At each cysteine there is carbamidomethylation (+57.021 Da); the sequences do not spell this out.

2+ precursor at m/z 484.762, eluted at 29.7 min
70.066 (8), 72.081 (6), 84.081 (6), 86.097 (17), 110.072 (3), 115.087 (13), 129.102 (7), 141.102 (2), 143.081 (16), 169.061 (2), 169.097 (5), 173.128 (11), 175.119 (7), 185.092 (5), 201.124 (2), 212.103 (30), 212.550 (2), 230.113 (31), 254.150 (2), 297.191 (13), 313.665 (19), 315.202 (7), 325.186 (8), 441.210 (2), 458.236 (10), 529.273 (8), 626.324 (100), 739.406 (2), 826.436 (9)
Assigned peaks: 175.119: y1, 458.236: y4, 529.273: y5, 626.324: y6, 313.665: y6 2+, 739.406: y7, 826.436: y8, 143.081: b2, 230.113: b3, 441.210: y4-NH3, 212.103: b3-H2O, 325.186: b4-H2O, 115.087: a2, 141.102: internal-PA-CO, 169.097: internal-PA, 173.128: internal-SL-CO, 201.124: internal-SL, 70.066: imm P, 86.097: imm L/I
Best hit: AASLPAGPER (0.99)
PTMs: none | Formula: C41H69N13O14 | Measured neutral mass: 967.509 Da | Residues whose order the peaks leave open: G7-E9

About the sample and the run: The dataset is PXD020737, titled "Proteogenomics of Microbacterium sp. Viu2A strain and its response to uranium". Sample source (organism): Microbacterium sp. Proteins separated briefly by SDS-PAGE, excised as polyacrylamide bands, trypsin-digested; peptides analysed by nanoLC-MS/MS on a Q Exactive HF with a 180-min gradient. Sample conditions: strain: Viu2A. The enzyme used for digestion was trypsin. Data were collected on Q Exactive HF.